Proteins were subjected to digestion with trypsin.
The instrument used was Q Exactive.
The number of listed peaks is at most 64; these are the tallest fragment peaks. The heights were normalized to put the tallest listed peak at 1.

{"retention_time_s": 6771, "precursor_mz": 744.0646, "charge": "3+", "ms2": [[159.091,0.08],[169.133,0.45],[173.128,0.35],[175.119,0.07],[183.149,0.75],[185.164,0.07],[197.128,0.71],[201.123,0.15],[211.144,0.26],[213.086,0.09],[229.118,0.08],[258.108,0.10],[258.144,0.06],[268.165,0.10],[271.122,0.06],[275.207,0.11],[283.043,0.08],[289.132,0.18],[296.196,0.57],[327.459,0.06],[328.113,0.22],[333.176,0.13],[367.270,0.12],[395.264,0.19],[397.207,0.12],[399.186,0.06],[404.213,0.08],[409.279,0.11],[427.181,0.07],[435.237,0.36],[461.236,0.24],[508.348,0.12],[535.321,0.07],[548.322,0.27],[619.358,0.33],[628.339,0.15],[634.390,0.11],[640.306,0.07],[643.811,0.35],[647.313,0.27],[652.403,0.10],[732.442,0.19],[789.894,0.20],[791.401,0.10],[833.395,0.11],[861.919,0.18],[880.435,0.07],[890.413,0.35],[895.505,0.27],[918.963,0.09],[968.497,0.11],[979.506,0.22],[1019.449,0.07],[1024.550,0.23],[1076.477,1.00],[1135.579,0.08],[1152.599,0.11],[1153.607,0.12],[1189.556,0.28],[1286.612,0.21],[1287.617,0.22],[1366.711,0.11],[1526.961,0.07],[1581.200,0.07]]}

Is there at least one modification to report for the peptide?
Yes, record carbamidomethylation on C18.

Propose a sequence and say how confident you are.
VPVVLGSPDDVQEYLAIC[Carbamidomethyl]KK
ID confidence: 99%

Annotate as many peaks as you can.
{"y2": 275.207, "y3": 435.237, "y4": 548.322, "y5": 619.358, "y6": 732.442, "y7": 895.505, "y8": 1024.550, "y9": 1152.599, "y11": 1366.711, "y13(2+)": 789.894, "y15(2+)": 861.919, "b2": 197.128, "b3": 296.196, "b4": 395.264, "b5": 508.348, "b7": 652.403, "b10": 979.506, "y9-NH3": 1135.579, "b7-H2O": 634.390, "a2": 169.133, "a4": 367.270, "int. LGS": 258.144, "int. PDD": 328.113, "int. PVVL": 409.279, "int. PDDV": 427.181, "y9 M+1": 1153.607}